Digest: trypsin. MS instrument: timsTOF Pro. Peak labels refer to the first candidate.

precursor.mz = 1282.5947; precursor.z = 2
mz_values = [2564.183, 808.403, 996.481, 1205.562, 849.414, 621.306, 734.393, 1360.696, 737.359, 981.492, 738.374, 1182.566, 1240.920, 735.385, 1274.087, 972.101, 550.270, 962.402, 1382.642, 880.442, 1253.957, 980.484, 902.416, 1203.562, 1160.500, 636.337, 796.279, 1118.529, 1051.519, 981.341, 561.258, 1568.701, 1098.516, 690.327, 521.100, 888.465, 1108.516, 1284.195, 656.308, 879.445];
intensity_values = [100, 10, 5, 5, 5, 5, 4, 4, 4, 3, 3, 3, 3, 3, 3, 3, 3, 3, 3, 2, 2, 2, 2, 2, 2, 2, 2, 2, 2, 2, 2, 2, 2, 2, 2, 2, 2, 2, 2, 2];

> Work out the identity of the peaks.
737.359 y7 | 808.403 y8 | 879.445 y9 | 980.484 y10 | 1051.519 y11 | 1182.566 y12 | 656.308 y13^2 | 1568.701 y15 | 550.270 b4 | 621.306 b5 | 734.393 b6 | 849.414 b7 | 996.481 b8 | 1382.642 b11 | 1274.087 parent-NH3^2 | 2564.183 parent

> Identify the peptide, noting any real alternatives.
LC(pam)YVALDFEQEMATAASSSSLEK
Estimated confidence: 0.99
Runners-up: -